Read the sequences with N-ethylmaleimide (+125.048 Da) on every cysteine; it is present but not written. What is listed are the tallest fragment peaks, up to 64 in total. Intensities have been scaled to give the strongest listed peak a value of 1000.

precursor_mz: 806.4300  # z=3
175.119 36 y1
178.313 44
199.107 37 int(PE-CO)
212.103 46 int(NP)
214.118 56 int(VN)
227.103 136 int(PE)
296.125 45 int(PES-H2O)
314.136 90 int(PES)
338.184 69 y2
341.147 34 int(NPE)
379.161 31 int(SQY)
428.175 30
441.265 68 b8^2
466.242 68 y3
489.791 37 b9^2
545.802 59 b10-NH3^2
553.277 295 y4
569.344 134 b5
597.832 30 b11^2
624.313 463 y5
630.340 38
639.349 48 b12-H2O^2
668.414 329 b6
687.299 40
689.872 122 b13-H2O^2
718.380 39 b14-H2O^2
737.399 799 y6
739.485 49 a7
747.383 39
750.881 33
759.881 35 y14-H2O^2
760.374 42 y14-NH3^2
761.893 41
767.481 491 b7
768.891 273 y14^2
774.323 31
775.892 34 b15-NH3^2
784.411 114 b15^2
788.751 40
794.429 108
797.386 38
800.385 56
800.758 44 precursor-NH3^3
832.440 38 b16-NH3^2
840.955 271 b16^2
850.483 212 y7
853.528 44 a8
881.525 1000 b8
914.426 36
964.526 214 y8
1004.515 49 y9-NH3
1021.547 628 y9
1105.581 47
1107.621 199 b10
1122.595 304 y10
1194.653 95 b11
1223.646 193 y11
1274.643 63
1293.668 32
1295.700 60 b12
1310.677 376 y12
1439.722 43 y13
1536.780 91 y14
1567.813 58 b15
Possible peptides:
1. VREALVVNPESTTGNILASQYR (prob. 99%)
Calculated monoisotopic mass: 2416.2710 Da | Precursor mass error: -1.2 ppm | Explained intensity: 92% | Backbone bonds with an ion: 17 of 21 | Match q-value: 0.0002 | Precursor neutral mass: 2416.268 Da

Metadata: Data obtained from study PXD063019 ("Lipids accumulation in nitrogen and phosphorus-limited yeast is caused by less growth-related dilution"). Organisms in this study: Yarrowia lipolytica and Rhodotorula toruloides. Conditions of this sample: strain: IFO0880; material: cells; method: label-free data-dependent acquisition, Orbitrap Fusion Lumos. Protease used: trypsin. Fragmentation method: HCD.